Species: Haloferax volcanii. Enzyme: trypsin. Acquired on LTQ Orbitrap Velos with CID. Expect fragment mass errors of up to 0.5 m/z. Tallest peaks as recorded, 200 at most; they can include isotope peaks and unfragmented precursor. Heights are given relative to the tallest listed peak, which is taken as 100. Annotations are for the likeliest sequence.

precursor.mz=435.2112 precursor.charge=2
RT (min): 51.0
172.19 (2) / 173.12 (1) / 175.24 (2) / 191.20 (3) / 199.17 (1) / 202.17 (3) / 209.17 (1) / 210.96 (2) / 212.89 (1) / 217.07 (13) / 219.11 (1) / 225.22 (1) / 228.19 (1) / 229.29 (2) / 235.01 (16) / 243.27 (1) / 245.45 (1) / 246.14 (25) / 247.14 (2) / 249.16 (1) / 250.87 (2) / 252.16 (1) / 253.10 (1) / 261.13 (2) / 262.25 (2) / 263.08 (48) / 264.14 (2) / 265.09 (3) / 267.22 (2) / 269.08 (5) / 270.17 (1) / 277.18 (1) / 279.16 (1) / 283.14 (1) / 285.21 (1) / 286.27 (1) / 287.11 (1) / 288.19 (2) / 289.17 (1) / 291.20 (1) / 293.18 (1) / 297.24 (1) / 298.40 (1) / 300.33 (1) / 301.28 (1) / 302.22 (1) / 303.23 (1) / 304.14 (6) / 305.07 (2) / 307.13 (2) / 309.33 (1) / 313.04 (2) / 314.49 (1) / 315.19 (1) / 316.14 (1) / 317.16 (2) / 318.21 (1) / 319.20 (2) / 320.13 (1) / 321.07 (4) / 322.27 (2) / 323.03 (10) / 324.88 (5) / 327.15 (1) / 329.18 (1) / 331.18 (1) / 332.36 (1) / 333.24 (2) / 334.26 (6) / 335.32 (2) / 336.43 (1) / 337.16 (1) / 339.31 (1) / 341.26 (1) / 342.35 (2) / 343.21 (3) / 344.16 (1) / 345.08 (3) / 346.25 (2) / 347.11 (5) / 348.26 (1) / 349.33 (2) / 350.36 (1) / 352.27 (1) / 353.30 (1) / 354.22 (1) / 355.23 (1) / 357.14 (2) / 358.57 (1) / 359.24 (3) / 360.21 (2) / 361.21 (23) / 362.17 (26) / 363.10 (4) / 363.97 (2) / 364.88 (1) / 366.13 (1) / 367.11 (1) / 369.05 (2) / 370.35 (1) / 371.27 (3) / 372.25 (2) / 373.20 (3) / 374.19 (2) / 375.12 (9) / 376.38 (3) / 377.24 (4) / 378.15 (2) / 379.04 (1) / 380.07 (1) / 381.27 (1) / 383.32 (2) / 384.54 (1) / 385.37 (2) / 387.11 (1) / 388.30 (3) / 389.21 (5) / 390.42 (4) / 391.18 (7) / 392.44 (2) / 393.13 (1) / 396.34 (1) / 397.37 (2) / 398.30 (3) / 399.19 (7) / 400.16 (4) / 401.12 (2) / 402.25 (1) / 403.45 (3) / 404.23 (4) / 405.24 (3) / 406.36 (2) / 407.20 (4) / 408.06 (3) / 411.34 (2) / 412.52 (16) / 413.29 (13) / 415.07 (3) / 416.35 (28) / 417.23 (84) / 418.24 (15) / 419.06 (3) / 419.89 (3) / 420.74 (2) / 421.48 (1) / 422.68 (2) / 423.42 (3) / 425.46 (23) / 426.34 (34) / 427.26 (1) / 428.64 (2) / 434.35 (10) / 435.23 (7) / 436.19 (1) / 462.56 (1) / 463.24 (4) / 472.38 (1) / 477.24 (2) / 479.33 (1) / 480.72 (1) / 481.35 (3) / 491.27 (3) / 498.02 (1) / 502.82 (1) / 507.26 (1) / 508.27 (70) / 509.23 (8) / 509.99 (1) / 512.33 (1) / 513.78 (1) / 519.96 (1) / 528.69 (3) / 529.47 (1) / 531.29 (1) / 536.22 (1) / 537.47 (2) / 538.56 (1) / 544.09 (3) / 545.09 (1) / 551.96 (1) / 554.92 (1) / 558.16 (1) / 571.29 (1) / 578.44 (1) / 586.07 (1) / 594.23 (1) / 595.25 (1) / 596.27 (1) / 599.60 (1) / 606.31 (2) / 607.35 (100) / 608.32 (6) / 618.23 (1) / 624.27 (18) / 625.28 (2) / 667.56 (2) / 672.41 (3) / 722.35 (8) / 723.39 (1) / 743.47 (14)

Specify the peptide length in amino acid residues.
It has 7 residues.

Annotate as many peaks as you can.
a2 = 235.01; y2 = 246.14; b2 = 263.08; a3 = 334.26; y3-H2O = 343.21; y3 = 361.21; b3 = 362.17; b3 isotope = 363.10; prec-H2O++ = 426.34; y4 = 508.27; y5 = 607.35; y5 isotope = 608.32; b5 = 624.27; b5 isotope = 625.28; y6 = 722.35; y6 isotope = 723.39

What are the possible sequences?
FDVFDAR
Confidence: high

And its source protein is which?
Cobalamin biosynthesis protein (FQA18_08830, A0A558GB59), residues 123 to 129; number of other genes with the same peptide: 2.